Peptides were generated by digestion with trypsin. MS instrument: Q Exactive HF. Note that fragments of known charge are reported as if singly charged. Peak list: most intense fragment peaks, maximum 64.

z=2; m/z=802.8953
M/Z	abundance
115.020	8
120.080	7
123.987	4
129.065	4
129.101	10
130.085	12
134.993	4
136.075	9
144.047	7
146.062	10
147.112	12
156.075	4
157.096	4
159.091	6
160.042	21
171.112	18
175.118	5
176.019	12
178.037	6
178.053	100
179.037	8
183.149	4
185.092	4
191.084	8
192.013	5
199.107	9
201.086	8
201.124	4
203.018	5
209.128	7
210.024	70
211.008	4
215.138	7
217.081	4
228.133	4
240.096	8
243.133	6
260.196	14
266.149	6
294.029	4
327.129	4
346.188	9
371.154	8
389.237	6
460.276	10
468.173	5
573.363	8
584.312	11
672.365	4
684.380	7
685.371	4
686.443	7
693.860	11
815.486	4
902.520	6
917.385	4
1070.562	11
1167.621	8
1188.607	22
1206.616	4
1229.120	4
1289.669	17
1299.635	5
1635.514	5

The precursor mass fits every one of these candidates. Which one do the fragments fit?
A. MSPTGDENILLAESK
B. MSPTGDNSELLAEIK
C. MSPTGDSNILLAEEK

Chosen: B (MSPTGDNSELLAEIK). Counting the matched b and y ions gives 4 for A, 11 for B and 5 for C.

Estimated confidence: confident
Ions assigned:
129.101,y1-H2O
130.085,y1-NH3
147.112,y1
191.084,a2
260.196,y2
371.154,internal-PTGD
389.237,y3
460.276,y4
573.363,y5
686.443,y6
693.860,y13 2+
815.486,y7
902.520,y8
1188.607,y11
1289.669,y12